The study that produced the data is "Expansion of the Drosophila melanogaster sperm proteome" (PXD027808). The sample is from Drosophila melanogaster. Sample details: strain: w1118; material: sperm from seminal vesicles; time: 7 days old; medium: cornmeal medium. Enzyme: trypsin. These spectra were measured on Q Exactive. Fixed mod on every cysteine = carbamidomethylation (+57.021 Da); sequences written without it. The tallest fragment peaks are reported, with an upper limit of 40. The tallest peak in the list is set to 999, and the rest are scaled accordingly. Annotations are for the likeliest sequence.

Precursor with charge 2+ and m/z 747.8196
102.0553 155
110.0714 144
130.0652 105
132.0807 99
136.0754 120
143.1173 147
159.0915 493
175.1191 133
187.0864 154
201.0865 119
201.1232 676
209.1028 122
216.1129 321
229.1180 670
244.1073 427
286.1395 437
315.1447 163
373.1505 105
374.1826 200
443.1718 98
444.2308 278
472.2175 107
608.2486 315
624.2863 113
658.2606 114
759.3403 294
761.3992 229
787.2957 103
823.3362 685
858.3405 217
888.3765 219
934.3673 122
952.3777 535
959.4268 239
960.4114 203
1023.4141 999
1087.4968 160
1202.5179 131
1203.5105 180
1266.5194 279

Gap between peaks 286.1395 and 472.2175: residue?
Difference 186.0780, in line with tryptophan (W) (residue mass 186.0793).

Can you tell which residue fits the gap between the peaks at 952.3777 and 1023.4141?
The step is 71.0364; alanine (A) has residue mass 71.0371 and matches it.

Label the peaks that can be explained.
y3 374.18, y5 608.25, y7 823.34, y8 952.38, y9 1023.41, y11 1266.52, b2 229.12, b3 286.14, b4 472.22, b7 759.34, y8-H2O 934.37, y9-CH4SO 959.43, y11-CH4SO 1202.52, a2 201.12, int AE 201.09, int HA 209.10, int GW-CO 216.11, int GW 244.11, int GWA 315.14, int EGW 373.15, int SM(ox)HA 443.17, immonium E 102.06, immonium H 110.07, immonium W 159.09

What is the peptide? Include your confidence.
VEGWAESQSM(ox)HAF
ID confidence: almost certain, 99%

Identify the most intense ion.
The ion observed at m/z 1023.4141 is y9. It represents the last 9 residues (AESQSMHAF), charge 1+.

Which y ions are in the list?
y3, y5, y7, y8, y9 and y11.

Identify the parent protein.
Cytosol aminopeptidase (S-Lap1, Q9VSM6), residues 266 to 278; it is shared, with other genes numbering 1.

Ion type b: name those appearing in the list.
b2, b3, b4 and b7.